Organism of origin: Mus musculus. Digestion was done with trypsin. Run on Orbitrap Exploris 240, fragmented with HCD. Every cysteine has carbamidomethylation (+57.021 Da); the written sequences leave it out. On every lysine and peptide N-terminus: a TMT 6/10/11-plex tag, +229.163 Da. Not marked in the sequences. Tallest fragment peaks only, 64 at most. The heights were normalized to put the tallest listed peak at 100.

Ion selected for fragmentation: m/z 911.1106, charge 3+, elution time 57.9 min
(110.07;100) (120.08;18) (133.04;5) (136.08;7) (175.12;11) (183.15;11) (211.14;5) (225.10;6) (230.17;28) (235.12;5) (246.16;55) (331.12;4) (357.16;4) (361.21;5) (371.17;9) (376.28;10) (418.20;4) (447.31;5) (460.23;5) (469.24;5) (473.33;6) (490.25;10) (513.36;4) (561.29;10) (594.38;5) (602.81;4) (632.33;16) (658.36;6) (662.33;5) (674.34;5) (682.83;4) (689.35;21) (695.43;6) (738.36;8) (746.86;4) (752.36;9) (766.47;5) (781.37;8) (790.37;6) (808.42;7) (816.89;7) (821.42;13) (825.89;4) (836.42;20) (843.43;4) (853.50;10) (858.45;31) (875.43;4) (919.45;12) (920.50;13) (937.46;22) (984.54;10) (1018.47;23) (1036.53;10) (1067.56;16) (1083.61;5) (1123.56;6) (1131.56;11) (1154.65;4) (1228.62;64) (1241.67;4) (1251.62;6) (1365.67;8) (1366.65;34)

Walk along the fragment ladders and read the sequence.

Precursor m/z = 911.1106, charge = 3+, neutral mass = 2730.310 Da.

Reading from the C-terminal end, the y series starts at water plus a proton (19.018):
y1 175.12: +156.10 = R
y2 246.16: +71.04 = A
y4 418.20: +172.04 = a mass that would fit D + G
y6 662.33: +244.13 = a mass that would fit F + P, or L/I + M
y8 858.45: +196.12 = a mass that would fit P + V
y9 1018.47: +160.02 = C(+57.02)
y10 1131.56: +113.09 = L/I
y11 1228.62: +97.06 = P
y12 1365.67: +137.05 = H
Between the last y ion and the whole peptide (MH+): 1365.65 = an unassigned stretch

b series, read from the N-terminus, beginning at a proton (1.007):
b1 361.21: +360.20 = M with the terminal +229.16
b2 490.25: +129.04 = E
b3 561.29: +71.04 = A
b4 632.33: +71.04 = A
b5 689.35: +57.02 = G
b6 836.42: +147.07 = F
b7 937.46: +101.04 = T
b8 1036.53: +99.07 = V
b9 1123.56: +87.03 = S
b ion 1251.62: +128.06 = a mass that would fit Q, or A + G
b ion 1366.65: +115.03 = D

Partial sequence: MEAAGFTVS<gap 128.06>DHPLC<gap 196.12><gap 244.13><gap 172.04>AR. Each L may be isoleucine.

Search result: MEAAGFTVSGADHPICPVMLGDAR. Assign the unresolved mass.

128.06 = GA (calculated 128.059)
196.12 = PV (calculated 196.121)
244.13 = ML (calculated 244.125)
172.04 = GD (calculated 172.048)
The whole peptide comes to 2730.313 Da, against 2730.310 measured.

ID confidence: 99%
What each peak is: immonium H = 110.07, immonium F = 120.08, immonium C(cam) = 133.04, y1 = 175.12, internal-PI-CO = 183.15, internal-PI = 211.14, tag ion = 230.17, internal-HP = 235.12, y2 = 246.16, internal-SGAD = 331.12, internal-CPV = 357.16, b1 = 361.21, internal-PIC = 371.17, y4 = 418.20, b2 = 490.25, b3 = 561.29, b4 = 632.33, y6 = 662.33, y12-H2O²⁺ = 674.34, b5 = 689.35, b13²⁺ = 752.36, a6 = 808.42, b6 = 836.42, y8 = 858.45, b7-H2O = 919.45, b7 = 937.46, y9 = 1018.47, b8 = 1036.53, b9 = 1123.56, y10 = 1131.56, y11 = 1228.62, b11 = 1251.62, y12 = 1365.67, b12 = 1366.65